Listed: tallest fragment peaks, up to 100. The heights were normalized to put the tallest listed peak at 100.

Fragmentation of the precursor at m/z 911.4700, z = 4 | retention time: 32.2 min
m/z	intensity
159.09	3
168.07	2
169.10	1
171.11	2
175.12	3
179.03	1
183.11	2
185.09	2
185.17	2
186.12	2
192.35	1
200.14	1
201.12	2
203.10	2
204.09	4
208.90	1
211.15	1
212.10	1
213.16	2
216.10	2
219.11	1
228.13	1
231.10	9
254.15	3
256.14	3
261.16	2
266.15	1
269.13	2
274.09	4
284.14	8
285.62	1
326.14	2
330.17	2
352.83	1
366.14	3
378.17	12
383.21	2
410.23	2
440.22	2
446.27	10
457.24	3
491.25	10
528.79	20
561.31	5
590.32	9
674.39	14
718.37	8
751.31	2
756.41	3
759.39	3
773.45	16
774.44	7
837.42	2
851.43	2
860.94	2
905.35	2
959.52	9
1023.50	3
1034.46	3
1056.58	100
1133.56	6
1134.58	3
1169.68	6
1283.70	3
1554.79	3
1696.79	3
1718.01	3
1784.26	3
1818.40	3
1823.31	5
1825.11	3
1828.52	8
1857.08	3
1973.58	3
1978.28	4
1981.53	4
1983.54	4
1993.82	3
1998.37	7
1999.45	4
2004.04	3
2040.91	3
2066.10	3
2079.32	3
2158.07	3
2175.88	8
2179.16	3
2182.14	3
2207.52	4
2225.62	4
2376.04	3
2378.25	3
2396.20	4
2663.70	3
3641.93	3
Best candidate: TEFLVQMQGVGNNNDGTLVLGATNIPWVLDSAIR
Posterior probability: 0.90
Modifications: none
Chemical formula: C160H256N44O51S
Precursor mass error: -0.1 ppm
Bonds covered: 15 of 33
Taxon: Homo sapiens
Order not shown by the fragments: T1-E2, M7-V10, G11-T23, S31-I33
Peak identities: immonium W 159.09, LG internal 171.11, y1 175.12, LV-CO internal 185.17, VQ-CO internal 200.14, a2 203.10, IP internal 211.15, LV internal 213.16, TN internal 216.10, VQ internal 228.13, b2 231.10, PW-CO internal 256.14, FL internal 261.16, PW internal 284.14, b3 378.17, PWV internal 383.21, y4 446.27, b4 491.25, y9++ 528.79, y5 561.31, b5 590.32, y6 674.39, b6 718.37, y7-NH3 756.41, y7 773.45, y8 959.52, y9 1056.58, b10 1133.56, y10 1169.68, y11 1283.70

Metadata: Taxonomy: Homo sapiens. Virotrap traps protein complexes inside HIV-1 GAG-based virus-like particles released from HEK293T cells, avoiding cell lysis. Particles were purified and analysed by LC-MS/MS for several GAG-bait fusions (A20 with and without TNF, FADD, MYD88, NEMO, RNF41, TANK) against 19 unrelated control experiments. Small-molecule targets were also trapped using a GAG-eDHFR bait with methotrexate-linked simvastatin, tamoxifen or reversine versus DMSO. Recorded for this sample: strain: HEK293T; material: virus-like particles; genotype: GAG-A20 (TNFAIP3) bait; treatment: TNF stimulation. Digestion was done with trypsin. Peptide fragmentation: HCD.